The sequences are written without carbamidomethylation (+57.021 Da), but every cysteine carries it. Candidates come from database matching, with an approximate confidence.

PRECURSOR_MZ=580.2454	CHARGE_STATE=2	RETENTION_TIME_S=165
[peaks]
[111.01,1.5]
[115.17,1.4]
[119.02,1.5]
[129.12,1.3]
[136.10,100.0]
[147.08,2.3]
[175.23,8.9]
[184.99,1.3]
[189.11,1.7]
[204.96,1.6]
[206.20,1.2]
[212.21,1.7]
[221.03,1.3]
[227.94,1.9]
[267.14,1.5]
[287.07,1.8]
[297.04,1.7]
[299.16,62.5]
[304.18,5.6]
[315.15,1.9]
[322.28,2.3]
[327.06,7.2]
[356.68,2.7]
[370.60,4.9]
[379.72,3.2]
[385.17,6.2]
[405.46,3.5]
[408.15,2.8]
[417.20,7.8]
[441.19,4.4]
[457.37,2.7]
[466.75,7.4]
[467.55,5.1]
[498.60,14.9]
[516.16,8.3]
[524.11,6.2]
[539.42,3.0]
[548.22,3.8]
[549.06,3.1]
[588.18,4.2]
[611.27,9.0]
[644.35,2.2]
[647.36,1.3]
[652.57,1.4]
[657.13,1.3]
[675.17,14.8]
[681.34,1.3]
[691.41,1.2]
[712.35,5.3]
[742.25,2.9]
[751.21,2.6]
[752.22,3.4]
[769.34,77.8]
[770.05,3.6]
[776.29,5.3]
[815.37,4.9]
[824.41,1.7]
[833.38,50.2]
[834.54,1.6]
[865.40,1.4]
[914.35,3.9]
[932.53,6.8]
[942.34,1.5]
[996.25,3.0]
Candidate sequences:
1. YYGTSM(ox)HER (99%)
Molecular formula: C49H70N14O17S; Error: -0.1 ppm; Observed mass: 1158.476 Da; Residues whose order the peaks leave open: none
Ion assignments: 175.23 y1, 304.18 y2, 441.19 y3, 588.18 y4, 675.17 y5, 776.29 y6, 833.38 y7, 417.20 y7^2, 498.60 y8^2, 327.06 b2, 815.37 y7-H2O, 299.16 a2, 834.54 y7 M+1

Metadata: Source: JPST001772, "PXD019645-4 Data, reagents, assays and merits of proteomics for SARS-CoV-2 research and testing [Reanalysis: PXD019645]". Peptides were generated by digestion with trypsin. Note that the instrument was Orbitrap Fusion Lumos. MS2 resolution: low (0.5 m/z tolerance).